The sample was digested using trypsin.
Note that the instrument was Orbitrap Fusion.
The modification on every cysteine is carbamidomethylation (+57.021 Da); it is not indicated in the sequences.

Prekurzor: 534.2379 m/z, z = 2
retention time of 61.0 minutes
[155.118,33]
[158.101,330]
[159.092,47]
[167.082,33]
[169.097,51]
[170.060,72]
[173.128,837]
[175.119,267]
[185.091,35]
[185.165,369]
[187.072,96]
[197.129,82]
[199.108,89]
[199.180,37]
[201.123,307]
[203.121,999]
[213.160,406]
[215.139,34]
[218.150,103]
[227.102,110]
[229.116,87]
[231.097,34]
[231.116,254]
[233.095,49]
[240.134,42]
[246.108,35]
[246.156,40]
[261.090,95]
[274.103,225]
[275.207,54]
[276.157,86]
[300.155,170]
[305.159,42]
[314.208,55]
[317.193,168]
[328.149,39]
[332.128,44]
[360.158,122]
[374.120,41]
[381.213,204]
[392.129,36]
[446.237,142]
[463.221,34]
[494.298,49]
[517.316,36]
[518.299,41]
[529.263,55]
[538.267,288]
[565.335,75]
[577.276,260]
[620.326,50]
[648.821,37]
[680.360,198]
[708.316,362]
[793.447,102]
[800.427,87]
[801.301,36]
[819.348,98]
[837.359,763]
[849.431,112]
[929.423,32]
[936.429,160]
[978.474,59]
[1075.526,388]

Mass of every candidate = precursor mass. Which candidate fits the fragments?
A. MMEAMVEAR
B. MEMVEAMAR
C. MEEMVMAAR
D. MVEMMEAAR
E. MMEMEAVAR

Final answer: D, MVEMMEAAR. Looking at matched b and y ions, we get 4 for A, 6 for B, 5 for C, 10 for D and 4 for E.

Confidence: 99%
Peak assignments: 175.119 is y1; 246.156 is y2; 317.193 is y3; 446.237 is y4; 577.276 is y5; 708.316 is y6; 837.359 is y7; 936.429 is y8; 231.116 is b2; 360.158 is b3; 819.348 is y7-18; 203.121 is a2; 332.128 is int(MEA); 374.120 is int(EMM-18); 392.129 is int(EMM)
Probably co-isolated: TVIVIPETQSEEKK (3+), giving 201.123 is b2; 275.207 is y2; 314.208 is b3; 620.326 is y5; 849.431 is y7; 978.474 is y8; 1075.526 is y9